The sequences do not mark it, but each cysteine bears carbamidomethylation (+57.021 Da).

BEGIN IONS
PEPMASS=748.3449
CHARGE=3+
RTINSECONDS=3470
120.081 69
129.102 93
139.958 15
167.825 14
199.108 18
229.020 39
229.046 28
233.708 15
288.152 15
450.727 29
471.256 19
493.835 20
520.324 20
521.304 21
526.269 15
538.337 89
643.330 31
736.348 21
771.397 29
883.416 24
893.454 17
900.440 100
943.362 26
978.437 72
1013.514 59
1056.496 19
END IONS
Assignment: KDQVTAQEIFQDNHEDGPTA 90%
Molecular formula: C94H143N27O37; Theoretical neutral mass: 2242.0138 Da; Precursor mass error: -0.4 ppm; Intensity explained: 51%; Bonds covered: 6 of 19; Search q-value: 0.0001; Protein match: X-ray repair cross-complementing protein 5 (XRCC5, P13010); Protein positions: 545-564; Measured neutral mass: 2242.013 Da; Order not shown by the fragments: K1-V4, T5-A6, F10-G17, P18-A20
Ion assignments:
288.152 → y3
471.256 → b4
643.330 → b6
771.397 → b7
900.440 → b8
450.727 → b8(2+)
1013.514 → b9
978.437 → b17(2+)
883.416 → b8-NH3
199.108 → int. PT
120.081 → immonium F

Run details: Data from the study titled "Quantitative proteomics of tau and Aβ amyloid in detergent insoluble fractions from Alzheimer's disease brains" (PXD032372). Species sampled: Homo sapiens. Sample conditions: material: frontal cortex; clinical group: Alzheimer's disease. For digestion, Lys-N was used. Fragmentation: HCD; instrument: Orbitrap Eclipse.